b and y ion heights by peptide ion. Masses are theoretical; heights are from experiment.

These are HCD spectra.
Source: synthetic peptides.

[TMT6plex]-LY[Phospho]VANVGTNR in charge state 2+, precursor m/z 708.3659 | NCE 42
175.1190,"999" (y1)
289.1619,"190" (y2)
343.2543,"839" (b1)
390.2096,"140" (y3)
447.2310,"470" (y4)
546.2994,"260" (y5)
586.2839,"649" (b2)
660.3423,"230" (y6)
685.3524,"549" (b3)
731.3795,"290" (y7)
756.3895,"529" (b4)
830.4479,"240" (y8)
870.4324,"839" (b5)
969.5008,"110" (b6)
1026.5222,"90" (b7)
1073.4775,"130" (y9)
1241.6129,"160" (b9)

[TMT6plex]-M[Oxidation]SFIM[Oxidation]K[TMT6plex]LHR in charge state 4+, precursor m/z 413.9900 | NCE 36
156.5926,"32" (y2 2+)
175.1190,"682" (y1)
213.1346,"16" (y3 2+)
310.5233,"16" (y5 3+)
312.1779,"206" (y2)
377.2056,"460" (b1)
391.7635,"507" (y4 2+)
425.2619,"238" (y3)
464.2376,"999" (b2)
521.8233,"190" (y6 2+)
611.3060,"365" (b3)
724.3901,"63" (b4)

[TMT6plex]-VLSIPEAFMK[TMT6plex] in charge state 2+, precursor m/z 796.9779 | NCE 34
329.2386,"380" (b1)
376.2757,"180" (y1)
442.3227,"280" (b2)
476.2622,"30" (y6 2+)
507.3162,"100" (y2)
529.3547,"569" (b3)
642.4388,"589" (b4)
654.3846,"110" (y3)
725.4218,"140" (y4)
854.4644,"40" (y5)
868.5341,"50" (b6)
939.5712,"50" (b7)
951.5171,"999" (y6)
1064.6012,"70" (y7)
1086.6396,"40" (b8)
1151.6332,"120" (y8)
1217.6802,"20" (b9)
1264.7173,"120" (y9)

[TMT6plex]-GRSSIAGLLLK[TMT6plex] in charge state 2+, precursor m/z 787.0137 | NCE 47
287.1917,"210" (b1)
376.2757,"999" (y1)
429.7534,"130" (b7 2+)
443.2928,"240" (b2)
486.2954,"120" (b8 2+)
489.3598,"360" (y2)
530.3248,"70" (b3)
602.4438,"150" (y3)
617.3568,"70" (b4)
730.4409,"40" (b5)
772.5494,"60" (y5)
801.4780,"50" (b6)
843.5865,"80" (y6)
858.4995,"150" (b7)
971.5836,"130" (b8)
1084.6676,"60" (b9)
1197.7517,"30" (b10)

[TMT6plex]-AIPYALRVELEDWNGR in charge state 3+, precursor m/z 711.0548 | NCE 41
175.1190,"330" (y1)
232.1404,"130" (y2)
301.2073,"919" (b1)
346.1833,"80" (y3)
414.2914,"999" (b2)
507.8185,"110" (b7 2+)
511.3441,"30" (b3)
532.2626,"969" (y4)
557.3527,"20" (b8 2+)
621.8740,"100" (b9 2+)
637.3178,"20" (y10 2+)
647.2896,"140" (y5)
674.4075,"220" (b4)
678.4161,"30" (b10 2+)
742.9374,"70" (b11 2+)
745.4446,"250" (b5)
776.3322,"80" (y6)
800.4508,"350" (b12 2+)
810.9101,"10" (y13 2+)
858.5287,"40" (b6)
859.4365,"110" (y14 2+)
889.4163,"110" (y7)
915.9785,"30" (y15 2+)
950.5120,"10" (b14 2+)
979.0227,"30" (b15 2+)
1018.4589,"90" (y8)
1117.5272,"110" (y9)